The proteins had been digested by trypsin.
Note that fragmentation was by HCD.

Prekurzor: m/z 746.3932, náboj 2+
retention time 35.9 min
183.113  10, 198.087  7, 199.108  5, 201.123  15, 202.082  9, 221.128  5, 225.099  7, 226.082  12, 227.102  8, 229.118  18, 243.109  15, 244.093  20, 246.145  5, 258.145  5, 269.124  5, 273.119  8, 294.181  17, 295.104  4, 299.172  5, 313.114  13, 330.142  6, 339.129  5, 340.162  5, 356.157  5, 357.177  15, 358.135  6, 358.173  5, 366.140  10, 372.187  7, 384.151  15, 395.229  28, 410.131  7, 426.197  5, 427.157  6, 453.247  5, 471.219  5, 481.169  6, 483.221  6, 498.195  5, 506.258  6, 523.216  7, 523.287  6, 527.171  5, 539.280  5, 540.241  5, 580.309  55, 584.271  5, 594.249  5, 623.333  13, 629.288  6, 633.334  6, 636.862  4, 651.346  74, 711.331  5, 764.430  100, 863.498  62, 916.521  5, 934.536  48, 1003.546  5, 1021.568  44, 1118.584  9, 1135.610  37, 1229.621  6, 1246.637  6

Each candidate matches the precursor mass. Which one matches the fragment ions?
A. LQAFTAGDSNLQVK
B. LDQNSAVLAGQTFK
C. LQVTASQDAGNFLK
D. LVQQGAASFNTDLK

Choice B, LDQNSAVLAGQTFK.

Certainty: 0.99
Identified fragments: 201.123 a2, 202.082 NS internal, 229.118 b2, 243.109 QN internal, 244.093 DQ internal, 258.145 SAV internal, 273.119 NSA internal, 294.181 y2, 330.142 QNS internal, 357.177 b3, 358.135 DQN internal, 358.173 AGQT internal, 372.187 NSAV internal, 395.229 y3, 471.219 b4, 506.258 y4-NH3, 523.287 y4, 540.241 b5-H2O, 580.309 y5, 623.333 y12-H2O^2, 629.288 b6, 633.334 y6-H2O, 651.346 y6, 711.331 b7-NH3, 764.430 y7, 863.498 y8, 916.521 y9-H2O, 934.536 y9, 1021.568 y10, 1118.584 y11-NH3, 1135.610 y11, 1246.637 y12-NH3